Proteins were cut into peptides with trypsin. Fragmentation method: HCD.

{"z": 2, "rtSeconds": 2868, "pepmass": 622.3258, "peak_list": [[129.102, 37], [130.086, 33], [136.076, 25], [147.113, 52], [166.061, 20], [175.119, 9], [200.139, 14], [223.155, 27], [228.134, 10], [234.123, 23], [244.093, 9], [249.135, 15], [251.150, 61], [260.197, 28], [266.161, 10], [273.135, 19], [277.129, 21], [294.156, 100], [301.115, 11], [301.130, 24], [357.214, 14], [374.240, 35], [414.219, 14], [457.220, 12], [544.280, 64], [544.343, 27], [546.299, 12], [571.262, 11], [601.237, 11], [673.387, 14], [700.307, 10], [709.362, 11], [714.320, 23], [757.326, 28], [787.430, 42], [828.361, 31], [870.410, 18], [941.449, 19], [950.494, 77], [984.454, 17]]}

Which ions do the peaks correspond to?
294.156 (b2), 950.494 (y8), 544.280 (y9 2+), 147.113 (y1), 787.430 (y7), 129.102 (a1), 374.240 (y3), 130.086 (y1-NH3), 260.197 (y2), 757.326 (b6), 544.343 (y5), 136.076 (Imm-Y), 301.130 (internal HY), 273.135 (internal HY-CO), 870.410 (b7), 984.454 (b8), 200.139 (internal LN-CO), 357.214 (y3-NH3), 673.387 (y6), 457.220 (b3), 571.262 (b4), 301.115 (internal NEG), 266.161 (a2), 700.307 (b5), 228.134 (internal LN), 244.093 (internal NE)

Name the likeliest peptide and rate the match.
1. (+43.01)-LHYNEGLNIK | 99%

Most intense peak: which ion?
m/z 294.156 corresponds to b2, i.e. the first 2 residues (LH), charge 1+.